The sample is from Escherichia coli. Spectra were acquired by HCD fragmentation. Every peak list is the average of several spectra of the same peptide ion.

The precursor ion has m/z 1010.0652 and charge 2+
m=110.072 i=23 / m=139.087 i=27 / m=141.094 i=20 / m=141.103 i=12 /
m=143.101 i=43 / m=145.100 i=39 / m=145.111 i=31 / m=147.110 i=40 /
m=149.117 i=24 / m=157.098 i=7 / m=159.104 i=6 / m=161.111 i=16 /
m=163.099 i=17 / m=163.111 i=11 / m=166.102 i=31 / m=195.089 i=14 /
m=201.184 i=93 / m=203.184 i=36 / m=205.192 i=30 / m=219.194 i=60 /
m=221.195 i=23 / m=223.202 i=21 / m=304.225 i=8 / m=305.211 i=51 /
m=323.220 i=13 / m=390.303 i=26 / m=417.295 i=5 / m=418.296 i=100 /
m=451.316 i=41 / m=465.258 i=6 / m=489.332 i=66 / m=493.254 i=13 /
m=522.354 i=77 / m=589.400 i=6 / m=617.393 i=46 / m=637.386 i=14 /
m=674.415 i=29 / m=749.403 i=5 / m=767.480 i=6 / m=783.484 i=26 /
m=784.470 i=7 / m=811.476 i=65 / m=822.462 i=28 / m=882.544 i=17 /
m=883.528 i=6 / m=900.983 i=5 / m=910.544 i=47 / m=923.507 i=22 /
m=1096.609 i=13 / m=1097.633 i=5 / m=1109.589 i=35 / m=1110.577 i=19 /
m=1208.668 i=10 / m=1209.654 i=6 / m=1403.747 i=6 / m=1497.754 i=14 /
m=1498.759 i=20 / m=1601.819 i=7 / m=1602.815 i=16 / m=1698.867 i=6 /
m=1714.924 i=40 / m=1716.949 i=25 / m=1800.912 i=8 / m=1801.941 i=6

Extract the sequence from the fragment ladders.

The precursor is at m/z 1010.0652, its charge is 2+, and its neutral mass is 2018.116 Da.

The y series is read from the C-terminus and starts from water plus a proton (19.018):
y1 451.316: +432.298 = K(+304.21)
y2 522.354: +71.038 = A
y3 637.386: +115.032 = D
y5 822.462: +185.076 = possibly A + N, or G + Q
y6 923.507: +101.045 = T
y7 1109.589: +186.082 = W
y8 1208.668: +99.079 = V
How far from the last y ion to MH+? 810.46 = a stretch of undetermined residues

The b series goes from the N-terminus, and its starting value is a proton (1.007):
b1 418.296: +417.289 = L/I with the terminal +304.21
b2 489.332: +71.036 = A
b3 617.393: +128.061 = Q
b4 674.415: +57.022 = G
b5 811.476: +137.061 = H
b6 910.544: +99.068 = V
b7 1096.609: +186.065 = W
b ion 1497.754: +401.145 = a stretch of undetermined residues
Interval from the last b ion to the full peptide (MH+ less H2O): 503.36 = a stretch of undetermined residues

Sequence with mass gaps: [+304.2054]-LAQGHVWT<gap 185.076>DAK[+304.2054]. Leu and Ile weigh the same, so both are written L.

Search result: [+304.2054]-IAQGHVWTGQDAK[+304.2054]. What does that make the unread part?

185.076 = GQ (calculated 185.080)
Peptide mass: 2018.116 Da (calculated).

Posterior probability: 0.99
What each peak is: 451.316 y1 +K[+304.2054], 522.354 y2 +A, 637.386 y3 +D, 822.462 y5 +GQ, 923.507 y6 +T, 1109.589 y7 +W, 1208.668 y8 +V, 1601.819 y12, 418.296 b1 +[+304.2054]-I, 489.332 b2 +A, 617.393 b3 +Q, 674.415 b4 +G, 811.476 b5 +H, 910.544 b6 +V, 1096.609 b7 +W, 1497.754 b11, 749.403 b11^2+, 390.303 a1, 589.400 a3, 783.484 a5, 882.544 a6, 195.089 int(GH), 110.072 Imm-H, 305.211 intact tag, 1110.577 y7 M+1, 1209.654 y8 M+1, 1498.759 b11 M+1